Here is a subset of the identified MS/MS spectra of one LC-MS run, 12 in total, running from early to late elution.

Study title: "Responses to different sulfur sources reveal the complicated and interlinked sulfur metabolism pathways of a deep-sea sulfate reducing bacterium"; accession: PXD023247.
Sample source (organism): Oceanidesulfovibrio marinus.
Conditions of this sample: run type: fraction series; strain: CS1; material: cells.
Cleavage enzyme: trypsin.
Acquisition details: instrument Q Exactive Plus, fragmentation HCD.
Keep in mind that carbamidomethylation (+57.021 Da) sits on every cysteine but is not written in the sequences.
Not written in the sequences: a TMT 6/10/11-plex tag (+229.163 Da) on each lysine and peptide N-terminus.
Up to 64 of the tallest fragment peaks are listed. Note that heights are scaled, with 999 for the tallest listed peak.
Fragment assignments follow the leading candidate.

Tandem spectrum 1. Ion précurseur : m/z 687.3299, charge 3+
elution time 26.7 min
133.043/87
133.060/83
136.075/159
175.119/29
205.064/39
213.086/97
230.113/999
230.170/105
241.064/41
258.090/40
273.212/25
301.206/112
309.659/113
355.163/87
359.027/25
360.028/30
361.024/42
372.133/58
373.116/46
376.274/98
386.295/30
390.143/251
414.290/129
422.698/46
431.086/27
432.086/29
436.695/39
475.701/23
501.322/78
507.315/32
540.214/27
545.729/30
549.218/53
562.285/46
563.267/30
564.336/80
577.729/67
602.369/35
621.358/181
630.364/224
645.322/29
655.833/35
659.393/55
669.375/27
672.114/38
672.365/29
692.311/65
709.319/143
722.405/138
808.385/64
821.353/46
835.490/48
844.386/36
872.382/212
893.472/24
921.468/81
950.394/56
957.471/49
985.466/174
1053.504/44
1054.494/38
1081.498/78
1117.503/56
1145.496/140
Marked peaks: 230.170 -> tag ion, 376.274 -> y(1), 507.315 -> y(2), 563.267 -> b(3), 564.336 -> y(3), 621.358 -> y(4), 692.311 -> b(4), 722.405 -> y(5), 821.353 -> b(5), 835.490 -> y(6), 950.394 -> b(6)
Suggested sequence: DM(ox)AEEEM(ox)GALTGGMK
Reliability: high
Lower-ranked matches: -
Molecular formula: C78[13C]8H144N18[15N]2O31S3
Mass error: +0.1 ppm
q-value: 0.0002

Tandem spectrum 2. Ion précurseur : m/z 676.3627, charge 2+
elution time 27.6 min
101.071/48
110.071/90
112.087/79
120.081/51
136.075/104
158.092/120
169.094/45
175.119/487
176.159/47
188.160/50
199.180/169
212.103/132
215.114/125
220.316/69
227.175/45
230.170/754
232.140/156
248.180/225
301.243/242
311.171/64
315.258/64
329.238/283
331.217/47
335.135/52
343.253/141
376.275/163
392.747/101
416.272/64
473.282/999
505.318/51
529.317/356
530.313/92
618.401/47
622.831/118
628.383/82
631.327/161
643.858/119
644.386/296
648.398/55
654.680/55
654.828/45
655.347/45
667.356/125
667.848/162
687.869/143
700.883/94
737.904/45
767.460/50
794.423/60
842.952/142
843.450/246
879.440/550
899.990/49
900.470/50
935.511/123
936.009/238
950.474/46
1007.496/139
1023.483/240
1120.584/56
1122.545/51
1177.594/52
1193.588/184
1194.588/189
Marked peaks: 112.087 -> imm(R-NH3), 120.081 -> imm(F), 158.092 -> y(1)-NH3, 175.119 -> y(1), 215.114 -> y(2)-NH3, 230.170 -> tag ion, 232.140 -> y(2), 301.243 -> a(1), 329.238 -> b(1), 416.272 -> b(2), 473.282 -> y(5), 530.313 -> b(3), 667.356 -> prec-H2O²⁺, 667.848 -> prec-NH3²⁺, 879.440 -> b(6), 950.474 -> b(7), 1007.496 -> b(8), 1023.483 -> y(10), 1120.584 -> b(9), 1177.594 -> b(10)
Suggested sequence: VSNFSDAGLGR
Reliability: very high
Lower-ranked matches: -
Molecular formula: C55[13C]4H95N16[15N]O19
Mass error: +1.0 ppm
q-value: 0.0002

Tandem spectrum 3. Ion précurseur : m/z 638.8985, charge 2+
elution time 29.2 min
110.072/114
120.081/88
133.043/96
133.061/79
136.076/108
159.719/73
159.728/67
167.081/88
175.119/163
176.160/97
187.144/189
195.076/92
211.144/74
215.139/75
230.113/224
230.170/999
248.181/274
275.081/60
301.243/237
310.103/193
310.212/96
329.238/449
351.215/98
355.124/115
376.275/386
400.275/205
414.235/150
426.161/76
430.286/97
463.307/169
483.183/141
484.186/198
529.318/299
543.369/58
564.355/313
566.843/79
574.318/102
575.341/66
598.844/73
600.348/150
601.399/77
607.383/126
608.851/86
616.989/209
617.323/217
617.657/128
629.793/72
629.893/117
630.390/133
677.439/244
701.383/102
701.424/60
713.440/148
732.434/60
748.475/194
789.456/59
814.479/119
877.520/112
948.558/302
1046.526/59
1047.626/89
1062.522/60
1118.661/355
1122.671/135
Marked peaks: 230.170 -> tag ion, 301.243 -> a(1), 329.238 -> b(1), 376.275 -> y(1), 400.275 -> b(2), 463.307 -> y(2), 529.318 -> b(3), 564.355 -> y(3), 629.893 -> prec-H2O²⁺, 630.390 -> prec-NH3²⁺, 677.439 -> y(4), 713.440 -> b(5), 748.475 -> y(5), 814.479 -> b(6), 877.520 -> y(6), 948.558 -> y(7)
Suggested sequence: VAEALTSK
Reliability: very high
Lower-ranked matches: -
Molecular formula: C51[13C]8H103N11[15N]2O17
Mass error: +1.6 ppm
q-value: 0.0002

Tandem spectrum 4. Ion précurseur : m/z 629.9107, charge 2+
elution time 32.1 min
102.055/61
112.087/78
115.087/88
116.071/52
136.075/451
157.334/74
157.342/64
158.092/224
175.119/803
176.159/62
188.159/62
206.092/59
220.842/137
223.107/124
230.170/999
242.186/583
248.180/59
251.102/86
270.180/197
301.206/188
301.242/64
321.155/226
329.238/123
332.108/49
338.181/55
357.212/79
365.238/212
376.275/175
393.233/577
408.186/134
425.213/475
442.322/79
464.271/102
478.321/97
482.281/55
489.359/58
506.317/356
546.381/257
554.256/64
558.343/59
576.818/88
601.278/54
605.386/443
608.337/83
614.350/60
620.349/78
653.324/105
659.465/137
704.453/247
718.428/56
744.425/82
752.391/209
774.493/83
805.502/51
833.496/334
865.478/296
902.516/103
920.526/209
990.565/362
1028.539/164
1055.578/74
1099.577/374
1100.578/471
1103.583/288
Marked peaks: 102.055 -> imm(E), 230.170 -> tag ion, 301.242 -> a(1), 329.238 -> b(1), 376.275 -> y(1), 442.322 -> b(2), 718.428 -> y(5)
Suggested sequence: VIVAEAAK
Reliability: high
Lower-ranked matches: -
Molecular formula: C52[13C]8H105N11[15N]2O15
Mass error: +0.5 ppm
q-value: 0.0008
Another precursor seems to contribute: YIVVESYR [z=2] - 175.119 -> y(1), 338.181 -> y(2), 425.213 -> y(3), 506.317 -> b(2), 554.256 -> y(4), 605.386 -> b(3), 653.324 -> y(5), 704.453 -> b(4), 752.391 -> y(6), 833.496 -> b(5), 865.478 -> y(7), 920.526 -> b(6)

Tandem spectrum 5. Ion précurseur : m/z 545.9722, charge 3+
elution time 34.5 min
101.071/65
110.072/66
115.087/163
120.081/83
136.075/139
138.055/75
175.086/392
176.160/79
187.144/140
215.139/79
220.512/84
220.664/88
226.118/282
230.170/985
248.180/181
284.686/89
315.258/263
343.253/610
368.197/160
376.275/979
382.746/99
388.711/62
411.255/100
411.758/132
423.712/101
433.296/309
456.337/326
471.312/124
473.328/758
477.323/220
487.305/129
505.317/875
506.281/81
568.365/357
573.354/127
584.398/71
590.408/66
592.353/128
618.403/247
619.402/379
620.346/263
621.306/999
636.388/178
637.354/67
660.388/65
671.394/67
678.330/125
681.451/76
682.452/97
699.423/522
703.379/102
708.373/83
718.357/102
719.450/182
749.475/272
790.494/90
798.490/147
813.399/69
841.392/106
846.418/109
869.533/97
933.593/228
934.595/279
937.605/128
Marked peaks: 101.071 -> imm(Q), 120.081 -> imm(F), 230.170 -> tag ion, 376.275 -> y(1), 487.305 -> y(2)-H2O, 505.317 -> y(2), 506.281 -> b(2), 618.403 -> y(3), 621.306 -> b(3), 718.357 -> b(4), 719.450 -> y(4), 790.494 -> y(5), 846.418 -> b(5)
Suggested sequence: FEDPQATLEK
Reliability: very high
Lower-ranked matches: -
Molecular formula: C68[13C]8H120N14[15N]2O23
Mass error: +1.6 ppm
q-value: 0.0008

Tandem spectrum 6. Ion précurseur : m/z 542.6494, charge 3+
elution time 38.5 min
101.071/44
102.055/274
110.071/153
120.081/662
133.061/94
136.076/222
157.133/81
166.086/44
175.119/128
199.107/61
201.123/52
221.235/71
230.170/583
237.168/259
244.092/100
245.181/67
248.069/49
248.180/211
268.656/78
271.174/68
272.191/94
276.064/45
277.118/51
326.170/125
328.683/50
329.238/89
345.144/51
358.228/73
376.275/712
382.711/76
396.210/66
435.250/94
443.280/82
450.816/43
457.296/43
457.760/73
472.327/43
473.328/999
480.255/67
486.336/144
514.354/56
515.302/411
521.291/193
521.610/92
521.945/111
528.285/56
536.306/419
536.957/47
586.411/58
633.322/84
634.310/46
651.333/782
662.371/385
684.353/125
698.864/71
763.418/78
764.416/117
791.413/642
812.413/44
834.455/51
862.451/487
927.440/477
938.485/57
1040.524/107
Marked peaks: 101.071 -> imm(Q), 136.076 -> imm(Y), 230.170 -> tag ion, 237.168 -> y(2)²⁺, 358.228 -> b(1), 376.275 -> y(1), 473.328 -> y(2), 521.291 -> b(2), 586.411 -> y(3), 684.353 -> b(3), 812.413 -> b(4), 927.440 -> b(5), 1040.524 -> b(6)
Suggested sequence: QYYQDIIPK
Reliability: very high
Lower-ranked matches: -
Molecular formula: C71[13C]8H122N14[15N]2O20
Mass error: +2.0 ppm
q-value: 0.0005

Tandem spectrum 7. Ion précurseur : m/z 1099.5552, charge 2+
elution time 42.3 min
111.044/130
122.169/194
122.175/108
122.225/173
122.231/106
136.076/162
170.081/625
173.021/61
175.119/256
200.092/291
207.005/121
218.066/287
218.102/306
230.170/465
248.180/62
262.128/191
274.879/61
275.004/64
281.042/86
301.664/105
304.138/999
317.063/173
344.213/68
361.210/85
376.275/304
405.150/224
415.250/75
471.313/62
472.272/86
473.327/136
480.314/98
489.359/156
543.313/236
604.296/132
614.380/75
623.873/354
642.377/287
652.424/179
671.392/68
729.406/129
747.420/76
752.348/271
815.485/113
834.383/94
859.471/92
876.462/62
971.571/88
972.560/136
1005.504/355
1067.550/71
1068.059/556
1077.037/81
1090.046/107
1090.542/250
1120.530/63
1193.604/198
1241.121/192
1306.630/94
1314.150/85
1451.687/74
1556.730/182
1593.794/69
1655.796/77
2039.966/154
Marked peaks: 136.076 -> imm(Y), 175.119 -> y(1), 230.170 -> tag ion, 344.213 -> b(2), 415.250 -> b(3), 472.272 -> b(4), 543.313 -> b(5), 614.380 -> a(6), 642.377 -> b(6), 729.406 -> b(7), 747.420 -> y(7), 876.462 -> y(8), 1005.504 -> y(9), 1090.542 -> prec-H2O²⁺, 1120.530 -> y(10), 1193.604 -> b(11), 1306.630 -> y(12), 1451.687 -> b(13), 1556.730 -> y(14), 1655.796 -> y(15)
Suggested sequence: GGAGAVSYSVDEELAMTGVR
Reliability: very high
Lower-ranked matches: -
Molecular formula: C90[13C]4H153N24[15N]O33S
Mass error: +3.2 ppm
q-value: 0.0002

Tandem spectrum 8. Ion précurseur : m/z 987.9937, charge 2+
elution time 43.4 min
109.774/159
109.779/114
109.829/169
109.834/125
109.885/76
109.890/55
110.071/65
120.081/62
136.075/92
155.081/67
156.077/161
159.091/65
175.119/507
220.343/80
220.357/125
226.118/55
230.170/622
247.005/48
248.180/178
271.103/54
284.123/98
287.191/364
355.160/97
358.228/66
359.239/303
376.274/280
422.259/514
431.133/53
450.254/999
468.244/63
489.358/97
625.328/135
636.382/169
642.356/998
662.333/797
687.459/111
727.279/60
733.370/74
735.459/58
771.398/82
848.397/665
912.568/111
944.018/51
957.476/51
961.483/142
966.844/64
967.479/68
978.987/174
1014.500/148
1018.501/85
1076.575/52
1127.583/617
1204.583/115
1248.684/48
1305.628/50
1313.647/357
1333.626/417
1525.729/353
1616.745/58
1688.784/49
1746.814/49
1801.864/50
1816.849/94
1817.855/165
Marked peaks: 136.075 -> imm(Y), 155.081 -> internal PG, 159.091 -> imm(W), 175.119 -> y(1), 230.170 -> tag ion, 284.123 -> internal PDA, 287.191 -> b(1), 355.160 -> internal PGEA, 359.239 -> y(3), 422.259 -> a(2), 450.254 -> b(2), 468.244 -> internal PGEAL, 625.328 -> y(6)-NH3, 642.356 -> y(6), 662.333 -> b(4), 733.370 -> b(5), 771.398 -> y(7), 848.397 -> b(6), 957.476 -> y(8), 961.483 -> b(7), 978.987 -> prec-H2O²⁺, 1014.500 -> y(9), 1018.501 -> b(8), 1127.583 -> y(10), 1204.583 -> b(9), 1305.628 -> a(10), 1313.647 -> y(12), 1333.626 -> b(10), 1525.729 -> y(14), 1616.745 -> b(13), 1688.784 -> y(15)
Suggested sequence: GYPDADLGWEPGEALR
Reliability: very high
Lower-ranked matches: -
Molecular formula: C86[13C]4H132N21[15N]O28
Mass error: +2.2 ppm
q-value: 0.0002

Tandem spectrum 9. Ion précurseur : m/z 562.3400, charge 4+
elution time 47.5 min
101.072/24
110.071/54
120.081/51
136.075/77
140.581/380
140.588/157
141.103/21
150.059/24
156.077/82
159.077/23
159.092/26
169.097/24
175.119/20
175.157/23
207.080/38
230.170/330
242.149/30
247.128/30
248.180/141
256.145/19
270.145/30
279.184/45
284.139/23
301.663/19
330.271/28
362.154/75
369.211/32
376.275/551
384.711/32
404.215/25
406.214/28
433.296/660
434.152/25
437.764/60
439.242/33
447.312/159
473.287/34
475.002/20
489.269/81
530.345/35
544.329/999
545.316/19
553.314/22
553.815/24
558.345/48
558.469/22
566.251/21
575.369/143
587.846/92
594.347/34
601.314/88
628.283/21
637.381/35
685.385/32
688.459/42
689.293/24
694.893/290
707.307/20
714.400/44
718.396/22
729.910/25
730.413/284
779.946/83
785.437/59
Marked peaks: 101.072 -> imm(Q), 120.081 -> imm(F), 230.170 -> tag ion, 376.275 -> y(1), 447.312 -> y(2), 558.345 -> y(3)-NH3, 575.369 -> y(3), 587.846 -> b(6)²⁺, 594.347 -> y(9)²⁺, 637.381 -> b(7)²⁺, 688.459 -> y(4), 694.893 -> b(8)²⁺, 730.413 -> b(9)²⁺, 779.946 -> b(10)²⁺
Suggested sequence: KIPFDDVDAVIQAK
Reliability: very high
Lower-ranked matches: -
Molecular formula: C95[13C]12H175N20[15N]3O28
Mass error: +0.8 ppm
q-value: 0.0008

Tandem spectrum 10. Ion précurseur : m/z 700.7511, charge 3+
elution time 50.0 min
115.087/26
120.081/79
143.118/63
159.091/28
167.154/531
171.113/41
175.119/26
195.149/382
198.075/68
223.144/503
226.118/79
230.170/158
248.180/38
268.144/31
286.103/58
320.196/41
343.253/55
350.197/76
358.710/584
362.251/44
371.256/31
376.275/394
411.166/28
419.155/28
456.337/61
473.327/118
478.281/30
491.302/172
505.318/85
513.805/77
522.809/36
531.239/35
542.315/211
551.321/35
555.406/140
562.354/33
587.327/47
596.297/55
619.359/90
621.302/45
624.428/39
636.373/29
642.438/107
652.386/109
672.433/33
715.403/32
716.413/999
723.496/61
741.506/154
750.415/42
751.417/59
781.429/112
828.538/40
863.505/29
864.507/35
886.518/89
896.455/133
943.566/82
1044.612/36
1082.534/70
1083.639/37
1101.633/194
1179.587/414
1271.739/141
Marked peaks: 143.118 -> internal GI-CO, 171.113 -> internal GI, 226.118 -> internal PQ, 230.170 -> tag ion, 343.253 -> b(1), 350.197 -> y(4)-NH3²⁺, 358.710 -> y(4)²⁺, 376.275 -> y(1), 456.337 -> b(2), 491.302 -> y(2), 555.406 -> b(3), 619.359 -> y(3), 624.428 -> b(4)-H2O, 642.438 -> b(4), 716.413 -> y(4), 723.496 -> b(5)-H2O, 741.506 -> b(5), 828.538 -> b(6), 886.518 -> y(6), 943.566 -> b(7), 1044.612 -> b(8), 1101.633 -> b(9), 1271.739 -> b(11)
Suggested sequence: ILVSVSDTGIGIPQDK
Reliability: very high
Lower-ranked matches: -
Molecular formula: C88[13C]8H164N20[15N]2O29
Mass error: +3.4 ppm
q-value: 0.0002

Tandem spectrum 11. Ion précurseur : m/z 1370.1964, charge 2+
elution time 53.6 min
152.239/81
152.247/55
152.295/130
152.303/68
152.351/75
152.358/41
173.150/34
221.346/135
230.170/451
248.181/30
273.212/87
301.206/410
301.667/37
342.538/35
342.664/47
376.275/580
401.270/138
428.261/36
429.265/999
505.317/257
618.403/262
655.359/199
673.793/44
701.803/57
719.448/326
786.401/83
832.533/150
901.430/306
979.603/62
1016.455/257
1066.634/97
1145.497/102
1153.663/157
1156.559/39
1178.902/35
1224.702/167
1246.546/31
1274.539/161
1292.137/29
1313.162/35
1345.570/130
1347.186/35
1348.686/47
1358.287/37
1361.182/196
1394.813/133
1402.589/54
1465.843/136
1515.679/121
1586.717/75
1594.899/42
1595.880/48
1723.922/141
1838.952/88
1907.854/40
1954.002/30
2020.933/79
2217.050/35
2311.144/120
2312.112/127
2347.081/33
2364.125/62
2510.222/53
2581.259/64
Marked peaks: 230.170 -> tag ion, 273.212 -> a(1), 301.206 -> b(1), 376.275 -> y(1), 401.270 -> a(2), 429.265 -> b(2), 505.317 -> y(2), 618.403 -> y(3), 655.359 -> b(4), 719.448 -> y(4), 786.401 -> b(5), 832.533 -> y(5), 901.430 -> b(6), 979.603 -> y(6), 1016.455 -> b(7), 1066.634 -> y(7), 1145.497 -> b(8), 1153.663 -> y(8), 1224.702 -> y(9), 1246.546 -> a(9), 1274.539 -> b(9), 1345.570 -> b(10), 1361.182 -> prec-H2O²⁺, 1394.813 -> y(11), 1402.589 -> b(11), 1465.843 -> y(12), 1515.679 -> b(12), 1586.717 -> b(13), 1594.899 -> y(13), 1723.922 -> y(14), 1838.952 -> y(15), 1907.854 -> b(16), 1954.002 -> y(16), 2020.933 -> b(17), 2217.050 -> b(19)-H2O, 2347.081 -> b(20)-NH3, 2364.125 -> b(20)
Suggested sequence: AQPEMDDEEAGLASSFLTLEK
Reliability: very high
Lower-ranked matches: -
Molecular formula: C113[13C]8H193N25[15N]2O42S
Mass error: +2.1 ppm
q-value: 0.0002

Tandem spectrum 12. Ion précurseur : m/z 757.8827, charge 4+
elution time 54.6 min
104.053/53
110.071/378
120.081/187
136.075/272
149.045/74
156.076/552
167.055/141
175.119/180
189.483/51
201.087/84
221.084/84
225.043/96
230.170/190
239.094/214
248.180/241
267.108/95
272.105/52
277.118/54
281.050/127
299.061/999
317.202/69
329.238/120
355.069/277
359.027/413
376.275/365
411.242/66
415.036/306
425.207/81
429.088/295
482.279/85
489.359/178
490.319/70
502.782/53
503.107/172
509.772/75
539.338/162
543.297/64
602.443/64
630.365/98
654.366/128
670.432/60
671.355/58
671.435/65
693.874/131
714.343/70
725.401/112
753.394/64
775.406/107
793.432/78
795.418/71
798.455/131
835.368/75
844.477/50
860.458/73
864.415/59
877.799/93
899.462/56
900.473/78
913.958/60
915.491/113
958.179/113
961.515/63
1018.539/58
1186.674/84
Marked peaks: 104.053 -> imm(M), 120.081 -> imm(F), 136.075 -> imm(Y), 230.170 -> tag ion, 376.275 -> y(1), 539.338 -> y(2), 630.365 -> b(4), 654.366 -> y(3), 725.401 -> y(4), 798.455 -> b(6), 961.515 -> b(7), 1018.539 -> b(8)
Suggested sequence: LSEAPAYGMTIFEYAGGSTGAADYK
Reliability: high
Lower-ranked matches: -
Molecular formula: C131[13C]8H208N28[15N]2O43S
Mass error: +2.5 ppm
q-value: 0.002